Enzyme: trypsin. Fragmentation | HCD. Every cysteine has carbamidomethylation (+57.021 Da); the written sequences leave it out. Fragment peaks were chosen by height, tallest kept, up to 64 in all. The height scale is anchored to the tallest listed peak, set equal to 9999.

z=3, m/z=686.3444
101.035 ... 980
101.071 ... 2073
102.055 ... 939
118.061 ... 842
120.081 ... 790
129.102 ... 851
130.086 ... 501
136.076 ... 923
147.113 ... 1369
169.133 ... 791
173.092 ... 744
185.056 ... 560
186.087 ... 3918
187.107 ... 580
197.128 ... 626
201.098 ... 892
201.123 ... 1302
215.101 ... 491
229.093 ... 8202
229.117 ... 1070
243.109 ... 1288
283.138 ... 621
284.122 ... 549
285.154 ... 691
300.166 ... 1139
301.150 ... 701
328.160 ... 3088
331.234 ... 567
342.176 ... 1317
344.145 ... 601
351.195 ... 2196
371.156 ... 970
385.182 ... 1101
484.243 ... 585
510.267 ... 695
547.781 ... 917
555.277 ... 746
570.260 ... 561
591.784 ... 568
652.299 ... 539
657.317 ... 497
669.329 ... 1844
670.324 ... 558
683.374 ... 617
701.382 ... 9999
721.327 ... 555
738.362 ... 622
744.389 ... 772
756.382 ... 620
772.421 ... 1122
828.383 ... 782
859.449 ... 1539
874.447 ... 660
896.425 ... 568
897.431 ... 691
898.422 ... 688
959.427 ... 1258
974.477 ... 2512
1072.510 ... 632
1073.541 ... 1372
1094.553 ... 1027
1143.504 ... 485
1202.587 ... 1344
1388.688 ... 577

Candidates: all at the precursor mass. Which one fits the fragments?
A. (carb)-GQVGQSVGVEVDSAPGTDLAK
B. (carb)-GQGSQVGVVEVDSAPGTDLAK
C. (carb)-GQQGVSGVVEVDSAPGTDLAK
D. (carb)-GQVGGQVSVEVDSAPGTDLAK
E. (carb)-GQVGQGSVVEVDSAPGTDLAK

Option D. For the b and y ions, the match counts are 13 for A, 11 for B, 11 for C, 17 for D and 15 for E.

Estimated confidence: 0.99
Fragment ions: 101.035 b1 | 101.071 imm Q | 102.055 imm E | 129.102 y1-H2O | 130.086 y1-NH3 | 147.113 y1 | 186.087 GQ internal | 187.107 VS internal | 201.098 a2 | 201.123 y2-NH3 | 215.101 VD internal | 229.093 b2 | 229.117 VE internal | 243.109 GGQ internal | 285.154 QVG internal | 300.166 a3 | 328.160 b3 | 331.234 y3 | 342.176 QVGG internal | 344.145 EVD internal | 351.195 y7++ | 371.156 DSAP internal | 385.182 b4 | 555.277 PGTDLA internal | 570.260 b6 | 652.299 b7-NH3 | 669.329 b7 | 683.374 y7-H2O | 701.382 y7 | 744.389 y15++ | 772.421 y8 | 859.449 y9 | 974.477 y10 | 1073.541 y11 | 1202.587 y12 | 1388.688 y14